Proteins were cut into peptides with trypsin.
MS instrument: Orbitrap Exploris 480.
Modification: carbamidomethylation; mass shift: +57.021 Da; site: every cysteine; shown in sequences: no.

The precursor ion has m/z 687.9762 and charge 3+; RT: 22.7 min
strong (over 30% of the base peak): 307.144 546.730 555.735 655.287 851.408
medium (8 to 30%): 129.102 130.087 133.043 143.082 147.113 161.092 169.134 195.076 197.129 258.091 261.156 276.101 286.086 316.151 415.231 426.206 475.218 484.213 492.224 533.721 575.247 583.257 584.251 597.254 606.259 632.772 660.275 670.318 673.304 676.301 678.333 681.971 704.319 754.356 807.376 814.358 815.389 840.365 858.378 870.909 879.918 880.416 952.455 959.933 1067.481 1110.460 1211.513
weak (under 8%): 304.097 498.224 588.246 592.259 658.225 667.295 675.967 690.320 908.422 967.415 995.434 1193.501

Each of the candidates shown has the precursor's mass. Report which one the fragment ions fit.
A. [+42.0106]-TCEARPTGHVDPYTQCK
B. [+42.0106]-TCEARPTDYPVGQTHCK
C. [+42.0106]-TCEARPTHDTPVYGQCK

C.

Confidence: probable
Annotated peaks: 147.113 (y1); 307.144 (y2); 492.224 (y4); 655.287 (y5); 754.356 (y6); 851.408 (y7); 426.206 (y7²⁺); 952.455 (y8); 1067.481 (y9); 815.389 (y14²⁺); 879.918 (y15²⁺); 959.933 (y16²⁺); 304.097 (b2); 660.275 (b5); 858.378 (b7); 995.434 (b8); 498.224 (b8²⁺); 1110.460 (b9); 555.735 (b9²⁺); 1211.513 (b10); 606.259 (b10²⁺); 704.319 (b12²⁺); 814.358 (b14²⁺); 129.102 (y1-H2O); 130.087 (y1-NH3); 870.909 (y15-H2O²⁺); 286.086 (b2-H2O); 840.365 (b7-H2O); 546.730 (b9-H2O²⁺); 1193.501 (b10-H2O); 597.254 (b10-H2O²⁺); 276.101 (a2); 681.971 (p-H2O³⁺); 169.134 (int PV-CO); 197.129 (int PV); 133.043 (imm. C(cam)); 880.416 (y15²⁺ 13C)